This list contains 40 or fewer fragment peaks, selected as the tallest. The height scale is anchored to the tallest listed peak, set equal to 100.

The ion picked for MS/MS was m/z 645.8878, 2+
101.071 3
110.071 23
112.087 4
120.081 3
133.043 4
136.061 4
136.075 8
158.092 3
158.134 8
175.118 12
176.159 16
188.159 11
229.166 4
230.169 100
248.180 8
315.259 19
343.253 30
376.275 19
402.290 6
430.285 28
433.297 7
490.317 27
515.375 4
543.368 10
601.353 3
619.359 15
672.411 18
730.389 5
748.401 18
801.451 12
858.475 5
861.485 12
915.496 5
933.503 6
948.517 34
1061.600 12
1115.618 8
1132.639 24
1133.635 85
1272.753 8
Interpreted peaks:
230.169,intact tag
948.517,y7
343.253,b1
430.285,b2
490.317,y3
315.259,a1
376.275,y1
672.411,b4
748.401,y5
619.359,y4
801.451,b5
861.485,y6
543.368,b3
433.297,y2
402.290,a2
915.496,b7
730.389,y5-H2O
858.475,b6
515.375,a3
601.353,y4-H2O
Call: [TMT6plex]-LSIEEGGK[TMT6plex] (very strong, 99%)
Modifications: a TMT 6/10/11-plex tag on the N-terminus and a TMT 6/10/11-plex tag on K8; Formula: C51[13C]8H101N11[15N]2O18; Monoisotopic mass: 1289.7597 Da; Mass error: +1.1 ppm; Explained intensity: 60%; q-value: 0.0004; Neutral mass: 1289.761 Da; Order not shown by the fragments: none

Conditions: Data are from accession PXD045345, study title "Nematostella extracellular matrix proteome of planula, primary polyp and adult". Sample: Nematostella vectensis. The sample: material: decellularized mesoglea (extracellular matrix). The protease here was trypsin. Measured on Q Exactive.